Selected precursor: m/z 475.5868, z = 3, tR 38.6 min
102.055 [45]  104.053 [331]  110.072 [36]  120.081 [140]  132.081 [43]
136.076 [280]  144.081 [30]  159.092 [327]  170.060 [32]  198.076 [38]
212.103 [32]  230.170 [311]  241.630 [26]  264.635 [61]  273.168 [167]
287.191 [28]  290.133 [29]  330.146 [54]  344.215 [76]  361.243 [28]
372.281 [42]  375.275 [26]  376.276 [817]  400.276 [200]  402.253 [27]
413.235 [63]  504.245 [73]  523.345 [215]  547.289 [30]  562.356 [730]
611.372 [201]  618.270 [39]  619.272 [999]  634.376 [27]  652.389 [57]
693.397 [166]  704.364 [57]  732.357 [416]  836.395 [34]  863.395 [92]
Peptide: [TMT6plex]-NC[Carbamidomethyl]DLMWK[TMT6plex] (confidence 0.99)
Calculated mass: 1423.7358 Da | Precursor mass error: +2.0 ppm | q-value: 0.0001 | Protein: Dihydropteridine reductase (Qdpr, P11348) | Observed mass: 1423.739 Da
Labelled peaks:
104.05  immonium M
159.09  immonium W
230.17  tag ion
273.17  y2-NH3^2+
344.22  b1
376.28  y1
504.25  b2
562.36  y2
619.27  b3
693.40  y3
704.36  a4
732.36  b4
863.40  b5

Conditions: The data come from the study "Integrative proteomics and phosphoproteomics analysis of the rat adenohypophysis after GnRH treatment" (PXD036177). The sample was sourced from Rattus norvegicus. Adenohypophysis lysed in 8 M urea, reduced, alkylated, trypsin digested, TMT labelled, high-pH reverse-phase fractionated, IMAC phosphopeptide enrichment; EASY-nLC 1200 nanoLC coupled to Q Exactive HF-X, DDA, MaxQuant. Recorded for this sample: material: adenohypophysis; multiplexed conditions: negative control and GnRH (gonadorelin) treated. The digesting enzyme was trypsin. For these spectra the fragmentation method was HCD.